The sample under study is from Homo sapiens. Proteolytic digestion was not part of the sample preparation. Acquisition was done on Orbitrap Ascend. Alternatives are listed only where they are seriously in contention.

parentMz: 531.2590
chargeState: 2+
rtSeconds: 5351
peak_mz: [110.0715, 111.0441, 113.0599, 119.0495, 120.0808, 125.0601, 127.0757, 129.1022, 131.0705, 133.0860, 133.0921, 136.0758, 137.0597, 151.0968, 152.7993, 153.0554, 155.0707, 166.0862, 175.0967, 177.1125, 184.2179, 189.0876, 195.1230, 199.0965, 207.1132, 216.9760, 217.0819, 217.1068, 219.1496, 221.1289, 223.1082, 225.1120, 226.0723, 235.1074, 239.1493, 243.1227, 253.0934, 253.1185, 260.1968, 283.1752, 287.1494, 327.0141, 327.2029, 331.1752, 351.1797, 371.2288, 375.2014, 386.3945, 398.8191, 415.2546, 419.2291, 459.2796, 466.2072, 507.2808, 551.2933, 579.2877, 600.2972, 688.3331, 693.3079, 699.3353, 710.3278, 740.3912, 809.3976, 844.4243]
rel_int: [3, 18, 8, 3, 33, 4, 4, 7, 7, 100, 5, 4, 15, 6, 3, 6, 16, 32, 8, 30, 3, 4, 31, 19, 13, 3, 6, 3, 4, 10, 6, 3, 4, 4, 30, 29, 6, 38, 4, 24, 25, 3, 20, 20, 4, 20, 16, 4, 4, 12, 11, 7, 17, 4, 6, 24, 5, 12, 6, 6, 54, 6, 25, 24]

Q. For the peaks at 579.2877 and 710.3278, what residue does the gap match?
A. Gap: 131.0401 | Match: methionine (M) | Residue mass: 131.0405

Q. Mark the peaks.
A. 166.09: y1, 253.12: y2, 351.18: b3, 466.21: b4, 579.29: b5, 710.33: b6, 809.40: b7, 235.11: y2-H2O, 693.31: b6-NH3, 551.29: a5, 110.07: imm. H, 120.08: imm. F

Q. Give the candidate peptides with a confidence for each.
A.
1. NVHDIMVSF	almost certain

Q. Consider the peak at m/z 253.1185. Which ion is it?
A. The peak at m/z 253.1185 belongs to y2, i.e. the last 2 residues (SF), charge 1+.